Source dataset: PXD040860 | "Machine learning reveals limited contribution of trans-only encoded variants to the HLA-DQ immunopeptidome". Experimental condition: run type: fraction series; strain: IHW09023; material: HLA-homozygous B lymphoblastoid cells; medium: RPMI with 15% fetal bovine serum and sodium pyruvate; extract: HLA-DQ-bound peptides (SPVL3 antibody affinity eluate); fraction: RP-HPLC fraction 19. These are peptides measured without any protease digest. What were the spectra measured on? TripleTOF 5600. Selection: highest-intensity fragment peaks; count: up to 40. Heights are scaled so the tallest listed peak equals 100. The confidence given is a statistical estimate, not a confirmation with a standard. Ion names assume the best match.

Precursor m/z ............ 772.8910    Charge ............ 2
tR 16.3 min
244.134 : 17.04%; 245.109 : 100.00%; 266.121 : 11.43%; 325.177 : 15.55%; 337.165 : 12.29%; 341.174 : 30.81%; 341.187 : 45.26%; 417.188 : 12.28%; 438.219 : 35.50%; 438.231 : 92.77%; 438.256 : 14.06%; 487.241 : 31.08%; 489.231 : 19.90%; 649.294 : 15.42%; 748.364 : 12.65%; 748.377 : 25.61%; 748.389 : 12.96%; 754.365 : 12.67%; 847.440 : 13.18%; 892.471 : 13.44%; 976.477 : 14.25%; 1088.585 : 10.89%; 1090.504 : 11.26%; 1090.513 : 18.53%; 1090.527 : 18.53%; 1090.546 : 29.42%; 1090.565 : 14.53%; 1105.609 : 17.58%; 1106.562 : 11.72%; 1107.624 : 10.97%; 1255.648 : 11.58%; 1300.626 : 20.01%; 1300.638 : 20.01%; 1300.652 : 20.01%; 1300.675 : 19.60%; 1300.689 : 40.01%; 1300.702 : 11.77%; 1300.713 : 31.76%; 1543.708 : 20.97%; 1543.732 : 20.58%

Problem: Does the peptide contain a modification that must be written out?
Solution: No modifications to list.

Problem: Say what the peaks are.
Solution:
245.109: y2
266.121: b3
337.165: b4
649.294: b7
748.377: b8
847.440: b9
976.477: b10
1090.527: b11
1300.675: b13
341.187: internal AAPT

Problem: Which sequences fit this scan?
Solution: GHAAPTNVVENPLPE
Probability correct: 0.99

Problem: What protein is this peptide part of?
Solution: Hepatocyte growth factor-regulated tyrosine kinase substrate (HGS, O14964), residues 364 to 378.

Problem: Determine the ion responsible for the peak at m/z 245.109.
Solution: The identity of the m/z 245.109 peak is y2: the last 2 residues (PE), charge 1+.

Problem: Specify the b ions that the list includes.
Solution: b3, b4, b7, b8, b9, b10, b11 and b13.

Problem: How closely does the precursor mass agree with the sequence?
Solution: Theoretical m/z 772.8888; mass error +2.8 ppm.